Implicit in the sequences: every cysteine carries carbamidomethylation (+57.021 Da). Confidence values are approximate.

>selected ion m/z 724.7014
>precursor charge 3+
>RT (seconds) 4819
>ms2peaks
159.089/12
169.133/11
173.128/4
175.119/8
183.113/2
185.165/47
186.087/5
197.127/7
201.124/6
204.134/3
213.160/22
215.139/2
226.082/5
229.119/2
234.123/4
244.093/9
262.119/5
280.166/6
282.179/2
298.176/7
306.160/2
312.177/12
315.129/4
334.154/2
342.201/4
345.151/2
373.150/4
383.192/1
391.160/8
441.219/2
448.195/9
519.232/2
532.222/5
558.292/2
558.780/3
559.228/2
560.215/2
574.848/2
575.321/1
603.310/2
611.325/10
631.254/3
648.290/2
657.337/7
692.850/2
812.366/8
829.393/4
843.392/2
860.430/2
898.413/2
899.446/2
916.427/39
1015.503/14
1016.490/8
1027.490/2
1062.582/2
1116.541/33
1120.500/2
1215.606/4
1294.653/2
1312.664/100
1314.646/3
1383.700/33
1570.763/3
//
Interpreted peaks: 175.119: y1, 312.177: y2, 441.219: y3, 611.325: y5, 829.393: y6, 916.427: y7, 1015.503: y8, 1116.541: y9, 558.780: y9(2+), 1215.606: y10, 1312.664: y11, 1383.700: y12, 213.160: b2, 342.201: b3, 603.310: b5, 860.430: b7, 812.366: y6-NH3, 898.413: y7-H2O, 1294.653: y11-H2O, 185.165: a2, 575.321: a5, 169.133: int PV-CO, 173.128: int VT-CO, 183.113: int VT-H2O, 197.127: int PV, 201.124: int VT, 226.082: int EN-H2O, 229.119: int VE, 234.123: int NF-CO, 244.093: int EN, 262.119: int NF, 280.166: int PVT-H2O, 298.176: int PVT, 306.160: int FW-CO, 334.154: int FW, 373.150: int ENF-H2O, 391.160: int ENF, 448.195: int NFW, 519.232: int NFWA, 159.089: imm(W)
Sequences that fit: {"LVENFWAPVTVSW[+31.9898]GLEHR": "90%"}
Modified residues: dioxidation on W13; Formula: C101H146N26O28; Precursor mass error: +1.1 ppm; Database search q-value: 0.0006; Neutral mass: 2171.082 Da

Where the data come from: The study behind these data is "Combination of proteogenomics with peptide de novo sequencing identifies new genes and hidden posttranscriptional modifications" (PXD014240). The biological material was derived from Sordaria macrospora. The sample: strain: R19027 (wild type); genotype: wild type; genome: PRJNA391581; material: mycelium; time: 7 days; medium: BMM liquid medium; method: trypsin digestion, pH 8. The proteins were cleaved with trypsin.